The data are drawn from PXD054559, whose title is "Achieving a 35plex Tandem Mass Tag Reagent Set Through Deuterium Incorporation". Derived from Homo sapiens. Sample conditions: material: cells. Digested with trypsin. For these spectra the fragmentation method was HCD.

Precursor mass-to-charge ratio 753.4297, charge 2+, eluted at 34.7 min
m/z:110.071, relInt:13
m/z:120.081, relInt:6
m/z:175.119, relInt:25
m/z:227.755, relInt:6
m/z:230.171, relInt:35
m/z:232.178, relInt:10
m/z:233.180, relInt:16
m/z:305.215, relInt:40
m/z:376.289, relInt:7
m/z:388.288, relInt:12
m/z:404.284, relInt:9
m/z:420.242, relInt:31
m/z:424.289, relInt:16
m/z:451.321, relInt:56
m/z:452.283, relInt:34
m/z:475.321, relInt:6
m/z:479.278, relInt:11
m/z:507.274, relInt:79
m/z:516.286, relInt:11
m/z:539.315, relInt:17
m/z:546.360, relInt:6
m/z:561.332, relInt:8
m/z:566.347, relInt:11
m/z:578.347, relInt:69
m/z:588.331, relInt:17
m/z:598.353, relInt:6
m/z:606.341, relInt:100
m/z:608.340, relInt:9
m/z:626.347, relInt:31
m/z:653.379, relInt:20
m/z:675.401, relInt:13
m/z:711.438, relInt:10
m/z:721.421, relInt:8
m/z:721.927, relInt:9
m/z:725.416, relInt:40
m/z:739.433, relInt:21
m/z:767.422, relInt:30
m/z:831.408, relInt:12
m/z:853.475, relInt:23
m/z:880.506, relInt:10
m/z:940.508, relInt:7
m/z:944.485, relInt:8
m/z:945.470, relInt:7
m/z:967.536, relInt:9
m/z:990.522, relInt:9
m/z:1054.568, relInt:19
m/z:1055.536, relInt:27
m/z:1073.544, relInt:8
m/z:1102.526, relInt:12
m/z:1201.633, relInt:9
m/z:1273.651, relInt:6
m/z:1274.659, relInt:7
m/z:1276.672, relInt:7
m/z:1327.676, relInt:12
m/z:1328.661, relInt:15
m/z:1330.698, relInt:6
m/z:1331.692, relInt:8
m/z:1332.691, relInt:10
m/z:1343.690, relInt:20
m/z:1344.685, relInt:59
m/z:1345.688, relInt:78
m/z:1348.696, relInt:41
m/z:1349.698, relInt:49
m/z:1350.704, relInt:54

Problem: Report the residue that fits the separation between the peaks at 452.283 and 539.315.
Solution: The interval measures 87.032 and matches serine (S), residue mass 87.032.

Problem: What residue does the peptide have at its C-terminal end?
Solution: Lysine, symbol K.

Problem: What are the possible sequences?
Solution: [+304.2071]-FSSINSDK[+304.2071]
Conf.: very high

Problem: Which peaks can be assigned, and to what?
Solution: {"y1": 451.321, "whole tag": 305.215, "b1": 452.283, "b3": 626.347, "y4": 767.422, "b7": 1055.536, "b5": 853.475, "b4": 739.433, "y3": 653.379, "y7": 1054.568, "b2": 539.315, "a1": 424.289, "y2": 566.347, "y5": 880.506, "a4": 711.438, "y6": 967.536, "b3-H2O": 608.340, "b4-H2O": 721.421, "b6": 940.508, "a3": 598.353, "imm. F": 120.081}